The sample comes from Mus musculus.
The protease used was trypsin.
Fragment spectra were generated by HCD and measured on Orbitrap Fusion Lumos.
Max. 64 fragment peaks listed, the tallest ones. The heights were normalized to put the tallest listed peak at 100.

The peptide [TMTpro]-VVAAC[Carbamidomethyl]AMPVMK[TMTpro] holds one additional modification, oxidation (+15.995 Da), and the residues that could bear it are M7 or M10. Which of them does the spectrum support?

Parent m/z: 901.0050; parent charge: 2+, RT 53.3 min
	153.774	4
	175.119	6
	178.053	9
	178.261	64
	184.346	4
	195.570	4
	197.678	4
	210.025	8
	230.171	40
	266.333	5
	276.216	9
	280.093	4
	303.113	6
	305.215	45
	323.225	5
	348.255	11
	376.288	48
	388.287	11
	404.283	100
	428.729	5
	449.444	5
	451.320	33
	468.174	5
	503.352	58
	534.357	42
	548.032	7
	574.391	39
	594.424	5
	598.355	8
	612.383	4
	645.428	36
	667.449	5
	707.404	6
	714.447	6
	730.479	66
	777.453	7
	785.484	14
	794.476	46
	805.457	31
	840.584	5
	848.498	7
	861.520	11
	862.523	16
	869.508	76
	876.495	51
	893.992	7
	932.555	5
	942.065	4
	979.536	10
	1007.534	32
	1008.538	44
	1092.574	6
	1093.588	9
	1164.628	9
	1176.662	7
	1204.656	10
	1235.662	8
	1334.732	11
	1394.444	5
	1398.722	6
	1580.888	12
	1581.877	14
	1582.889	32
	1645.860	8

The fragment evidence, y2 at 598.355, y4 at 794.476 and b7 at 1007.534, agrees with M10 but not with M7. Answer: M10 ([TMTpro]-VVAAC[Carbamidomethyl]AMPVM[Oxidation]K[TMTpro]).

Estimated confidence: almost certain
Ion assignments:
int. AAC[Carbamidomethyl]: 303.113
whole tag: 305.215
a1: 376.288
b1: 404.283
y1: 451.320
b2: 503.352
y2-CH4SO: 534.357
b3: 574.391
y2: 598.355
b4: 645.428
y4-CH4SO: 730.479
y4-NH3: 777.453
y4: 794.476
b5: 805.457
a6: 848.498
y5-CH4SO: 861.520
b6: 876.495
y6-CH4SO: 932.555
y6-NH3: 979.536
b7: 1007.534